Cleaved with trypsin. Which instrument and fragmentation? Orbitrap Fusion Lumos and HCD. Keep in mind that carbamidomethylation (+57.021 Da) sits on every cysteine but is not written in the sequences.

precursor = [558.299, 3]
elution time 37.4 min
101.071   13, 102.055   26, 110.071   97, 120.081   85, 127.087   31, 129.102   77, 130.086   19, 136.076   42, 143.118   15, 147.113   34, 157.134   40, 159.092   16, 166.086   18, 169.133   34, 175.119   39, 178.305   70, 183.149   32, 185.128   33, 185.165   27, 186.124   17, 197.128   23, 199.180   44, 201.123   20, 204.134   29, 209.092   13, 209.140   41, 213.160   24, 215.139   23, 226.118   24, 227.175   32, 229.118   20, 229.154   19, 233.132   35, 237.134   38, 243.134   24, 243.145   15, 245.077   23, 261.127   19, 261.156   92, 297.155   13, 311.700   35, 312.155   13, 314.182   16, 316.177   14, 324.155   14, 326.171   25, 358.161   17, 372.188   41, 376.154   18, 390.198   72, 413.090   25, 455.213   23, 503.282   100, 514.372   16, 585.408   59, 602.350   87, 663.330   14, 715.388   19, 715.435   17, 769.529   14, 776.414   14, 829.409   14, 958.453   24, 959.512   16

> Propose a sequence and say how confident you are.
1) M[Oxidation]LDKPIDEIVLEGGK | 0.99

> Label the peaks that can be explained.
503.28: y5
261.16: y3
602.35: y6
129.10: y1-18
390.20: y4
372.19: y4-18
233.13: a2
147.11: y1
204.13: y2
102.06: imm E
326.17: internal PID
958.45: b8
455.21: internal PIDE
197.13: b2-64
130.09: y1-17
261.13: b2
376.15: b3
186.12: y2-18
715.44: y7
358.16: internal IDE
959.51: y9
243.15: y3-18
829.41: b7
312.16: b3-64